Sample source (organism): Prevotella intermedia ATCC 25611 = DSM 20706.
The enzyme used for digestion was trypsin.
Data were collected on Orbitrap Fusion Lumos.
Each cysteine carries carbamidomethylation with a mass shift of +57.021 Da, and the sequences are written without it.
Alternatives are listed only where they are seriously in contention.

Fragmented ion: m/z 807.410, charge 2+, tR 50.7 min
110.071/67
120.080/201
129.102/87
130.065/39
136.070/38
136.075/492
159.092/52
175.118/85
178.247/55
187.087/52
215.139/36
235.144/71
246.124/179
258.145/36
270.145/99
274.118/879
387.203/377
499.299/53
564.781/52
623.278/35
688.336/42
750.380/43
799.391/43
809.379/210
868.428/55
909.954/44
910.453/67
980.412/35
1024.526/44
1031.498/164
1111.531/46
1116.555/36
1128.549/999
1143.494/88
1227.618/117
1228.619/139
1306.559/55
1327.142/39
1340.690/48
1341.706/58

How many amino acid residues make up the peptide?
Peptide length = 13 residues.

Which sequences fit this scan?
SWLVPYAQYSMLR
Confidence: high, 99%

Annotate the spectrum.
175.118 -> y(1), 868.428 -> y(7), 1031.498 -> y(8), 1128.549 -> y(9), 564.781 -> y(9)++, 1227.618 -> y(10), 274.118 -> b(2), 387.203 -> b(3), 1111.531 -> y(9)-NH3, 246.124 -> a(2), 623.278 -> PYAQY internal, 136.075 -> Y immonium, 159.092 -> W immonium, 1228.619 -> y(10) iso1

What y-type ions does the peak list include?
y1, y7, y8, y9 and y10.

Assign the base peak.
The peak at m/z 1128.549 is y(9): the last 9 residues (PYAQYSMLR), charge 1+.